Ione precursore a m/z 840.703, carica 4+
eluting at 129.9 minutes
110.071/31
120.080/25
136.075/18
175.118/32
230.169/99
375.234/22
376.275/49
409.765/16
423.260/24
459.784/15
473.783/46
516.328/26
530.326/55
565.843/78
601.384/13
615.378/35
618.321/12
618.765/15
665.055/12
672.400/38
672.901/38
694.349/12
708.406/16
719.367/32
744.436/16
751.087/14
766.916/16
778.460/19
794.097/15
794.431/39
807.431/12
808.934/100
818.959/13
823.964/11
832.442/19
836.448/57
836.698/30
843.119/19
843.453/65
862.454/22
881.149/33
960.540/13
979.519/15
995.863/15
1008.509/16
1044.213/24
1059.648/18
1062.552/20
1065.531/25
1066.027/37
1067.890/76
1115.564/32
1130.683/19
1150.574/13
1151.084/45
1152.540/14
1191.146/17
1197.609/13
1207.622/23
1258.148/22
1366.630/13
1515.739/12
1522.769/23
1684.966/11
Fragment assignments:
  230.169 tag ion
  565.843 b6 2+
  843.453 b15 3+
  836.448 parent-NH3 4+
  530.326 b5 2+
  473.783 b4 2+
  1151.084 y17 2+
  794.431 b14 3+
  672.901 b8 2+
  1066.027 y15 2+
  615.378 b7 2+
  881.149 b16 3+
  175.118 y1
  1115.564 y16 2+
  719.367 y6
  836.698 parent-NH3 4+ M+1
  120.080 F immonium
  423.260 b3 2+
  1207.622 y18 2+
  1258.148 y19 2+
  862.454 y12 2+
  375.234 y3
  1062.552 b21 3+
  1130.683 b6
  832.442 y7
  1059.648 b5
  136.075 Y immonium
  1191.146 b14 2+
  708.406 b12 3+
  1008.509 y14 2+
  995.863 b19 3+
  979.519 y8
  818.959 b10 2+
  1366.630 y11
  618.321 y5
Leading candidate: [TMT6plex]-EK[TMT6plex]ETLAVN[Deamidated]YEK[TMT6plex]EEEFLTNELSR
Certainty: 0.80
Lower-ranked matches: [TMT6plex]-EK[TMT6plex]ETLAVNYEK[TMT6plex]EEEFLTNELSR with an M+1 precursor (confidence 0.15)
From protein: Coiled-coil domain containing 6 (CCDC6, A0ABI7XRV0)
Residues: 128-149
Organism: Felis catus
Neutral mass: 3358.783 Da

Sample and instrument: The sample comes from Felis catus. Sample details: material: kidney cortex. Proteolysis: trypsin. Instrument: Orbitrap Fusion Lumos.